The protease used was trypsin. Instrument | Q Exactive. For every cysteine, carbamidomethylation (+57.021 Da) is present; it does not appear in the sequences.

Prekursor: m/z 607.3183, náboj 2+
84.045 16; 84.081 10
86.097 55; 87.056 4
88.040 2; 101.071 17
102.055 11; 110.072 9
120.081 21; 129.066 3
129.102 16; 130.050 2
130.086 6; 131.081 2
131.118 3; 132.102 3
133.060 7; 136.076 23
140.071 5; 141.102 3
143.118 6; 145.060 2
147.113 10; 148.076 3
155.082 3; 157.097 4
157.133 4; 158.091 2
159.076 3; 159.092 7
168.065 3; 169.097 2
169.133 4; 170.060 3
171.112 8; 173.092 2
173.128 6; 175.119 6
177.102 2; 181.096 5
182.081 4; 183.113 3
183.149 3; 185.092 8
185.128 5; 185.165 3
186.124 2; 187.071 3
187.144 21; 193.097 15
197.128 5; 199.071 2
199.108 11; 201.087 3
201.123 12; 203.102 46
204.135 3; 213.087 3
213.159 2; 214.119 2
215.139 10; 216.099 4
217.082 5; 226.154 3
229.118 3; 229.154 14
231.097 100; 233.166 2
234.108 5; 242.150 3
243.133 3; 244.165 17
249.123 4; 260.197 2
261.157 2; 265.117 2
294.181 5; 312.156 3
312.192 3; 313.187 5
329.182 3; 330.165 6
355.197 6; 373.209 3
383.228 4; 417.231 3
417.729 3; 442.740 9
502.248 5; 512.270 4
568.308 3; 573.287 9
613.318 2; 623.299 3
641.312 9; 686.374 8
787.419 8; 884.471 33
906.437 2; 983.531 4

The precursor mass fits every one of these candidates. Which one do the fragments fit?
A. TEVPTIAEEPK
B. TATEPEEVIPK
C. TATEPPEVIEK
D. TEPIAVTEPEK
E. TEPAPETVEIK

TEVPTIAEEPK, labeled A. Count of matched b and y ions: 12 for A, 3 for B, 2 for C, 6 for D and 4 for E.

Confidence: 0.99
Marked peaks:
y1 +K	147.113
y2 +P	244.165
y3 +E	373.209
y4 +E	502.248
y5 +A	573.287
y6 +I	686.374
y7 +T	787.419
y8 +P	884.471
y8(2+)	442.740
y9 +V	983.531
b2 +TE	231.097
b3 +V	330.165
y1-H2O	129.102
y1-NH3	130.086
y2-H2O	226.154
y3-H2O	355.197
b2-H2O	213.087
b3-H2O	312.156
a2	203.102
internal IA-CO	157.133
internal VP-CO	169.133
internal PT-CO	171.112
internal AE-CO	173.092
internal PT-H2O	181.096
internal IA	185.128
internal TI-CO	187.144
internal VP	197.128
internal PT	199.108
internal AE	201.087
internal EV-CO	201.123
internal TI	215.139
internal EV	229.118
internal PTI-H2O	294.181
internal PTI	312.192
internal PTIA	383.228
internal PTIAE	512.270
internal PTIAEE	641.312
imm(E-H2O)	84.045
imm(K-NH3)	84.081
imm(L/I)	86.097
imm(E)	102.055